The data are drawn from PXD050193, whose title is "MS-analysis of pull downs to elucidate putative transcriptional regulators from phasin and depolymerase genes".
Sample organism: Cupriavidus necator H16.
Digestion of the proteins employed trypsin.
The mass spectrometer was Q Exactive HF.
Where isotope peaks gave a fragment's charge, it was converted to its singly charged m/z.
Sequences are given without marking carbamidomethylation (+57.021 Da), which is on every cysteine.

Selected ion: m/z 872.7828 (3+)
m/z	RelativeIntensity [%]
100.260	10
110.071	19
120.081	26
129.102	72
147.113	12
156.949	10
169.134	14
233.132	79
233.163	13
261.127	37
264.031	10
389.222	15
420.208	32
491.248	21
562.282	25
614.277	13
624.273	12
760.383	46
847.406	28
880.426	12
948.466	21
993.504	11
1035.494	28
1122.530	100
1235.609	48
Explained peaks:
m/z 110.071: immonium H
m/z 120.081: immonium F
m/z 129.102: y1-H2O
m/z 147.113: y1
m/z 233.132: a2
m/z 261.127: b2
m/z 389.222: b3
m/z 420.208: y4
m/z 491.248: y5
m/z 562.282: y6
m/z 760.383: y8
m/z 847.406: y9
m/z 948.466: y10
m/z 1035.494: y11
m/z 1122.530: y12
m/z 1235.609: y13
What it could be:
1. M[Oxidation]LKPGNHVDLFLISSTSPTAAGTDK	very high
Molecular formula: C114H186N30O38S
Calculated monoisotopic mass: 2615.3265 Da
Precursor error: +0.0 ppm
Neutral mass: 2615.327 Da